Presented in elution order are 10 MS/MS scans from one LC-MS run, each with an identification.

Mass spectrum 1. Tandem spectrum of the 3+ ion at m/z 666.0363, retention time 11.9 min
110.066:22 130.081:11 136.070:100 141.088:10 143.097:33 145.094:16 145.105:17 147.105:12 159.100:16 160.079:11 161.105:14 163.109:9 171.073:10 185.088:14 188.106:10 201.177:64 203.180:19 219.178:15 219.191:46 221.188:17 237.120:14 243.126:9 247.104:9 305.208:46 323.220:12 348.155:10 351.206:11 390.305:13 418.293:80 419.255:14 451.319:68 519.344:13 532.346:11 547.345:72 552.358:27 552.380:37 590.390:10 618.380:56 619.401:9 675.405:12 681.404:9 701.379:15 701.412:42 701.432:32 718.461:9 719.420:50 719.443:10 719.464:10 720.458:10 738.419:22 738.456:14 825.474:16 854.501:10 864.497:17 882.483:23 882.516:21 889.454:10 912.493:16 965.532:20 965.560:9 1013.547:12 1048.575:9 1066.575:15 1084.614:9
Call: [+304.2054]-IEATYTTSSGETK[+304.2054] (firm, 99%)
Peak identities: 390.305 -> a1, 418.293 -> b1, 451.319 -> y1, 519.344 -> a2, 547.345 -> b2, 552.358 -> y2, 590.390 -> a3, 618.380 -> b3, 681.404 -> y3, 701.412 -> b4-H2O, 719.420 -> b4, 738.419 -> y4, 825.474 -> y5, 882.483 -> b5, 912.493 -> y6, 965.532 -> b6-H2O, 1013.547 -> y7, 1066.575 -> b7-H2O

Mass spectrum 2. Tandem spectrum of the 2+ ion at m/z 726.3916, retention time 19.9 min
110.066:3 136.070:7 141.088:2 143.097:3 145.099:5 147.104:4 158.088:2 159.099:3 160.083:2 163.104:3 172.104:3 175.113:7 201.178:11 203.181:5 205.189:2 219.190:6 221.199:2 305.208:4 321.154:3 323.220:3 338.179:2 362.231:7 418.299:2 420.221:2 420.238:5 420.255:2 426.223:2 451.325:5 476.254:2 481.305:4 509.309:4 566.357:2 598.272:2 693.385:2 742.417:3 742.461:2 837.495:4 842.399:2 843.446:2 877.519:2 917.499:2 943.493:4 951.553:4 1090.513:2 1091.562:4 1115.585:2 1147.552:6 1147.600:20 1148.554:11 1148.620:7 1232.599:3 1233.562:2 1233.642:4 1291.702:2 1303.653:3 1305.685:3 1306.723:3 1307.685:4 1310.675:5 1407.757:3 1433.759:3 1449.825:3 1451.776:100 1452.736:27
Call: [+304.2054]-GFTGGLNYYR (good, 90%)
Peak identities: 158.088 -> y1-NH3, 305.208 -> intact tag, 321.154 -> y2-NH3, 338.179 -> y2, 362.231 -> b1, 481.305 -> a2, 509.309 -> b2, 598.272 -> y4-NH3, 842.399 -> y7, 1090.513 -> y9

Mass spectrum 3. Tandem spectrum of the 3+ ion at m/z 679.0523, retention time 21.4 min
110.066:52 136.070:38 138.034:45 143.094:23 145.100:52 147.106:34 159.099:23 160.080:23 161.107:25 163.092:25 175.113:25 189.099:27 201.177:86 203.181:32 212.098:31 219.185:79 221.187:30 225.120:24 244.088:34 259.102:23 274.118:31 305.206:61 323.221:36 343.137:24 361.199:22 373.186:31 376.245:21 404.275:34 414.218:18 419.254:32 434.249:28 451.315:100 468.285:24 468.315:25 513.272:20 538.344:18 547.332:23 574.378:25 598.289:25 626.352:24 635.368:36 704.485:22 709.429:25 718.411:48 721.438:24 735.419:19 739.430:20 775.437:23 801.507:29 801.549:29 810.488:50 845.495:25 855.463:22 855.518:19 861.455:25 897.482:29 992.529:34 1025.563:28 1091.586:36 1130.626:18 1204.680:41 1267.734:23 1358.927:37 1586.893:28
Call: [+304.2054]-AYSLAQSISTGNSK[+304.2054] (good, 90%)
Peak identities: 376.245 -> b1, 451.315 -> y1, 538.344 -> y2, 626.352 -> b3, 635.368 -> y3-NH3, 709.429 -> y4, 739.430 -> b4, 897.482 -> y6, 1025.563 -> b7

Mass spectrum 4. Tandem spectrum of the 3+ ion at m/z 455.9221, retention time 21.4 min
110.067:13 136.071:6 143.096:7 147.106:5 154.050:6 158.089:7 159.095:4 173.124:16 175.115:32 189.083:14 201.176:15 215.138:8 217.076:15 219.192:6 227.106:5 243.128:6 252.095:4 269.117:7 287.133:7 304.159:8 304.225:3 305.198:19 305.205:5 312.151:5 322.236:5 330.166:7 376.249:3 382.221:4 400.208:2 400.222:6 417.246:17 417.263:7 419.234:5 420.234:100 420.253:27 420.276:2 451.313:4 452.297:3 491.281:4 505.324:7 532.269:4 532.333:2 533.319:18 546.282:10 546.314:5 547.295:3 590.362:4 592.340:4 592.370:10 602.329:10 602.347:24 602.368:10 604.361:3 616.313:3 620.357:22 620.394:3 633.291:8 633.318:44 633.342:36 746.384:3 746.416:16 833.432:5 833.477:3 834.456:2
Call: [+304.2054]-DLSISELER (firm, 99%)
Peak identities: 158.089 -> y1-NH3, 175.115 -> y1, 287.133 -> y2-NH3, 304.159 -> y2, 312.151 -> int ISE-H2O, 330.166 -> int ISE, 400.222 -> y3-NH3, 417.246 -> y3, 420.234 -> b1, 505.324 -> a2, 533.319 -> b2, 546.282 -> y4, 592.370 -> a3, 602.347 -> b3-H2O, 620.357 -> b3, 633.318 -> y5, 746.416 -> y6, 833.432 -> y7

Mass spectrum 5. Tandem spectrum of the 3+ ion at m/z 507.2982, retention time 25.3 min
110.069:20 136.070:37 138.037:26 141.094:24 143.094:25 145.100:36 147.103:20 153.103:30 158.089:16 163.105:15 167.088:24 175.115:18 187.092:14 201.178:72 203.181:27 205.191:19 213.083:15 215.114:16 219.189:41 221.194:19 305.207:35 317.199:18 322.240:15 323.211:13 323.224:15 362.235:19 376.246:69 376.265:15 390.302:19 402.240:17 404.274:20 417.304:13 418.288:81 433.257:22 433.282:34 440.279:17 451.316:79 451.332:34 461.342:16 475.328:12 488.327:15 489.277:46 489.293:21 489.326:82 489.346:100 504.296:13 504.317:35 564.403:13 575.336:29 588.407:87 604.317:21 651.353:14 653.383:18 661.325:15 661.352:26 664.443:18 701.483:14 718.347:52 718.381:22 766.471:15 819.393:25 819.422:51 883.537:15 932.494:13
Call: [+304.2054]-IAVITGGDSGIGR (firm, 99%)
Peak identities: 215.114 -> y2-NH3, 390.302 -> a1, 402.240 -> y4, 461.342 -> a2, 489.277 -> y5, 588.407 -> b3, 661.325 -> y7, 701.483 -> b4, 718.347 -> y8, 819.393 -> y9

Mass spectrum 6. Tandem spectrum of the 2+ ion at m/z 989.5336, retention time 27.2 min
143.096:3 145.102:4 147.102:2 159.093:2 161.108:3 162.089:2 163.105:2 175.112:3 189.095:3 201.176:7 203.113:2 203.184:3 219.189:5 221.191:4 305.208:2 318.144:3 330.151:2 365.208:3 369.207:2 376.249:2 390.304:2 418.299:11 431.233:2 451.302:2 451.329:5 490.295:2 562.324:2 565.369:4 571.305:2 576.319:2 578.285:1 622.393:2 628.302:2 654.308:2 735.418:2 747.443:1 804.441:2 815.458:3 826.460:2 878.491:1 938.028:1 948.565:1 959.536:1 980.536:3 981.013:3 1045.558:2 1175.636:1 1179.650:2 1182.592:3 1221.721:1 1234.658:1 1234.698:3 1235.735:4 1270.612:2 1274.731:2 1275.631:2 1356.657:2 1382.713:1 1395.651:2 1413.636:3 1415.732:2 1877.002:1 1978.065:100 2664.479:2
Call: [+304.2054]-LFGSSSEYVQSNISR (good, 90%)
Peak identities: 390.304 -> a1, 418.299 -> b1, 565.369 -> b2, 576.319 -> y5, 622.393 -> b3, 980.536 -> precursor-H2O^2, 981.013 -> precursor-NH3^2, 1182.592 -> y10, 1356.657 -> y12, 1395.651 -> y13-H2O, 1413.636 -> y13

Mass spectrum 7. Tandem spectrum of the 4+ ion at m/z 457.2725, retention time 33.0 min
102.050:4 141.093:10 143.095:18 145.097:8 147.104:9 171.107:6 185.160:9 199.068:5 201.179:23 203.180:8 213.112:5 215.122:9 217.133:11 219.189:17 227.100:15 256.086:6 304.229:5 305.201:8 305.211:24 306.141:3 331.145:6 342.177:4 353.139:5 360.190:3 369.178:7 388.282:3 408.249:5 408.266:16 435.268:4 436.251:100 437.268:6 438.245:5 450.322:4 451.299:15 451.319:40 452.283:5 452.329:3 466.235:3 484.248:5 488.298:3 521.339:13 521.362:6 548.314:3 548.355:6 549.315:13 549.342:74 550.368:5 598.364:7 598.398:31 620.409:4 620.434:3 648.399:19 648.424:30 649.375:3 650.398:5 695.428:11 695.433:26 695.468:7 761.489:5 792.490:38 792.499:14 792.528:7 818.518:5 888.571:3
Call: [+304.2054]-MLVIGSEPPFK[+304.2054] (firm, 99%)
Peak identities: 305.211 -> intact tag, 408.266 -> a1, 436.251 -> b1, 451.319 -> y1, 521.339 -> a2, 549.342 -> b2, 598.398 -> y2, 620.409 -> a3, 648.399 -> b3, 695.433 -> y3, 761.489 -> b4, 792.490 -> y4, 818.518 -> b5

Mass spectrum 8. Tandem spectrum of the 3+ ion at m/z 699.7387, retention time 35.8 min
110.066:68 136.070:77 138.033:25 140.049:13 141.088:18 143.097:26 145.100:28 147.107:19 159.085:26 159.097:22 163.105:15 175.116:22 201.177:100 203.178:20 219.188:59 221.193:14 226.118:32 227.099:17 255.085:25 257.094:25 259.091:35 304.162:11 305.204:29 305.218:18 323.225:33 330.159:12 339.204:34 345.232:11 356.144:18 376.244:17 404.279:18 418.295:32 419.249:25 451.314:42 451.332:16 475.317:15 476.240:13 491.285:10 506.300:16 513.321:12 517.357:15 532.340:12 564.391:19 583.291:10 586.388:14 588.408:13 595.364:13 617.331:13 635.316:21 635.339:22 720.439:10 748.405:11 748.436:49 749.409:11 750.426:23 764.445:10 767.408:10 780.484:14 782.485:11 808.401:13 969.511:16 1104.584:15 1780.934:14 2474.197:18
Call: [+304.2054]-GILC[+57.0215]RRSLSVLSFER (good, 90%)
Peak identities: 175.116 -> y1, 226.118 -> y3^2, 304.162 -> y2, 475.317 -> b2, 588.408 -> b3, 720.439 -> a4, 748.436 -> b4, 750.426 -> y6, 780.484 -> b11^2

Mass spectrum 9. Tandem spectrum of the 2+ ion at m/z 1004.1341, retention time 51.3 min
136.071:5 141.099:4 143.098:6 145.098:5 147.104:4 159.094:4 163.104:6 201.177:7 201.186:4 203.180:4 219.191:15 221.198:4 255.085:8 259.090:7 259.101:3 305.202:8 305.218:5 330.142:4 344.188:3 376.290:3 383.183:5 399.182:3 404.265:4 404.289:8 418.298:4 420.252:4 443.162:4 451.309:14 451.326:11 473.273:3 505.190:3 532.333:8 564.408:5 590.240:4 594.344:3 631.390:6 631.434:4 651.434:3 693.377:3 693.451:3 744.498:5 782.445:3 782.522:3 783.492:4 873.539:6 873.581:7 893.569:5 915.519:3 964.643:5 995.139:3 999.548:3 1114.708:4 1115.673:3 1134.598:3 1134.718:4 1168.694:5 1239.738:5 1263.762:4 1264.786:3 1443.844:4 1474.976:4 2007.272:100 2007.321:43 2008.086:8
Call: [+304.2054]-VQVLEGLATVELK[+304.2054] (good, 90%)
Peak identities: 305.218 -> intact tag, 376.290 -> a1, 404.289 -> b1, 451.326 -> y1, 532.333 -> b2, 564.408 -> y2, 693.451 -> y3, 744.498 -> b4, 873.539 -> b5, 893.569 -> y5, 995.139 -> precursor-H2O^2, 1114.708 -> b8, 1134.718 -> y8, 1263.762 -> y9, 1443.844 -> b11

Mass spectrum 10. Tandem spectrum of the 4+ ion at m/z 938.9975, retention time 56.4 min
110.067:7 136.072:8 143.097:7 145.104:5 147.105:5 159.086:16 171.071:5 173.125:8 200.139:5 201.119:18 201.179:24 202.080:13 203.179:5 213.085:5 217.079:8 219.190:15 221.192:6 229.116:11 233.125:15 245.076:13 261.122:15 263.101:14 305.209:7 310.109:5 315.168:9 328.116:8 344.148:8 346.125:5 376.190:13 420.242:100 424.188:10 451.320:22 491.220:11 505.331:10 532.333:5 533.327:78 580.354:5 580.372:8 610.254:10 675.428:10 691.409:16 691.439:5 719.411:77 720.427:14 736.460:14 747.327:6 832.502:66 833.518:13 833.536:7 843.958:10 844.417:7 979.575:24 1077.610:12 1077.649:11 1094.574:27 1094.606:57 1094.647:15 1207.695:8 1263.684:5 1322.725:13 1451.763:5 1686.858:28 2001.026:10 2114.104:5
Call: [+304.2054]-DIWIFDIDETSLSNLPYYADHGFGVEK[+304.2054] (firm, 99%)
Peak identities: 315.168 -> int LSN, 328.116 -> int DET-H2O, 344.148 -> int DID, 346.125 -> int DET, 376.190 -> int IFD, 420.242 -> b1, 424.188 -> int PYY, 451.320 -> y1, 491.220 -> int FDID, 505.331 -> a2, 533.327 -> b2, 580.354 -> y2, 610.254 -> int PYYAD, 691.409 -> a3, 719.411 -> b3, 736.460 -> y4, 832.502 -> b4, 979.575 -> b5, 1077.610 -> y7, 1094.574 -> b6, 1207.695 -> b7, 1263.684 -> y9, 1322.725 -> b8, 1451.763 -> b9, 1686.858 -> y12, 2001.026 -> y15, 2114.104 -> y16

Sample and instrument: Taxon: Arachis hypogaea. Experimental condition: run type: fraction series; material: shell; extract: high-pH reversed-phase peptide fraction; itraq channels: mixed treatment conditions. The proteins had been digested by trypsin. Instrument of acquisition: TripleTOF 5600.